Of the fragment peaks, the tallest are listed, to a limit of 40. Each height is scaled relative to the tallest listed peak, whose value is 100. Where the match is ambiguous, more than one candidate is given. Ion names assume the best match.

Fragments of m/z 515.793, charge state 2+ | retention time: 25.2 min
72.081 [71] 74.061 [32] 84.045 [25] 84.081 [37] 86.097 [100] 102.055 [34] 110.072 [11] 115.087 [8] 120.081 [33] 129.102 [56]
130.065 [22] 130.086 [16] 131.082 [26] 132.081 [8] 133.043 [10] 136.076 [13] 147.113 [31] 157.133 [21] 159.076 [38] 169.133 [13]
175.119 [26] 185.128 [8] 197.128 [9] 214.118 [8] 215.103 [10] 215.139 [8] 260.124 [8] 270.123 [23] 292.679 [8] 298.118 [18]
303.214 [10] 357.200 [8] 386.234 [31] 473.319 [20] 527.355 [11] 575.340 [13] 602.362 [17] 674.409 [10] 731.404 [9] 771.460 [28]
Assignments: 86.097 is immonium L/I; 72.081 is immonium V; 129.102 is y(1)-H2O; 159.076 is b(2); 84.081 is immonium K-NH3; 102.055 is immonium E; 74.061 is immonium T; 147.113 is y(1); 386.234 is y(7)^2; 771.460 is y(7); 131.082 is a(2); 84.045 is immonium E-H2O; 130.086 is y(1)-NH3; 575.340 is y(5); 169.133 is PV-CO internal; 674.409 is y(6); 197.128 is PV internal; 260.124 is b(3)
Proposed peptides:
* SATPVSELVK (prob. 0.99)
Elemental formula: C45H79N11O16; Protein: Replicative DNA helicase (dnaB, B5Y879); Position in protein: 156-165

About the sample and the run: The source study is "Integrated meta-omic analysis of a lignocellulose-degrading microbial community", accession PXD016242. Sample conditions: organism: SEM1b microbial consortium (Ruminiclostridium thermocellum, Coprothermobacter proteolyticus, Methanothermobacter thermautotrophicus and others); material: cells from culture; medium: spruce cellulose medium; time: 23 h. Proteolysis: trypsin. Instrument: Q Exactive, HCD.